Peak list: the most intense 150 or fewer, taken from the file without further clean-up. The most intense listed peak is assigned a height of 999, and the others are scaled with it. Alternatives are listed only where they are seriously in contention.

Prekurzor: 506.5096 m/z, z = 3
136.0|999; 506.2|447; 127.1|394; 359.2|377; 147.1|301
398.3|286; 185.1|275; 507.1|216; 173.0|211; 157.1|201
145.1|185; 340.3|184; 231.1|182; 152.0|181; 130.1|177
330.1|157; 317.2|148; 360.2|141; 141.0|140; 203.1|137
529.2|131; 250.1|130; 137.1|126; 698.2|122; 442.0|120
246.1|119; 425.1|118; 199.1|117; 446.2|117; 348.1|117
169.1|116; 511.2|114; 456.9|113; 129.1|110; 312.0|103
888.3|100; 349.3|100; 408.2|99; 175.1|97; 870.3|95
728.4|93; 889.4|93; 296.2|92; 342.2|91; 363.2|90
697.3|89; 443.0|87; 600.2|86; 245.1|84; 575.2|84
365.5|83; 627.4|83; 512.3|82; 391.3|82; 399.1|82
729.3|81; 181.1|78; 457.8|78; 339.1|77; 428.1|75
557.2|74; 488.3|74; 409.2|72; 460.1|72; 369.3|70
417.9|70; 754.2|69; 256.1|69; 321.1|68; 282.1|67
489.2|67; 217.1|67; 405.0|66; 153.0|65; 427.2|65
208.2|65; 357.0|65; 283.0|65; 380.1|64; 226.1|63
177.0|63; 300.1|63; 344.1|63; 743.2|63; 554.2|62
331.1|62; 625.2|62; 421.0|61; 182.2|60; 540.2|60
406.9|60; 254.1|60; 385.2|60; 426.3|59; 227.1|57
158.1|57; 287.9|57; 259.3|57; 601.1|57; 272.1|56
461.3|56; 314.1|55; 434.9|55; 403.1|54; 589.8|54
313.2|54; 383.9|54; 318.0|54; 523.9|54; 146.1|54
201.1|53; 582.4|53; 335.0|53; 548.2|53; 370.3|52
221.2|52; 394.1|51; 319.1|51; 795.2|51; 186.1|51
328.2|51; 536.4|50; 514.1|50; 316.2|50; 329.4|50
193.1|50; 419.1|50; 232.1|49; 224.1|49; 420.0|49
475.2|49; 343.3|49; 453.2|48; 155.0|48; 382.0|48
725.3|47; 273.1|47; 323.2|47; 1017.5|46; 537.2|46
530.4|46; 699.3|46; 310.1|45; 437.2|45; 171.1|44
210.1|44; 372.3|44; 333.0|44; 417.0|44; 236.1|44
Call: unidentified

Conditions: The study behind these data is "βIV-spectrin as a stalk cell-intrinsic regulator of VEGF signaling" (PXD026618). Species sampled: Mus musculus. Sample details: material: endothelial cells; extract: phosphopeptide enrichment, TiO2. Spectra from Orbitrap Fusion Lumos. The fragment scans are low resolution (about ±0.5 m/z).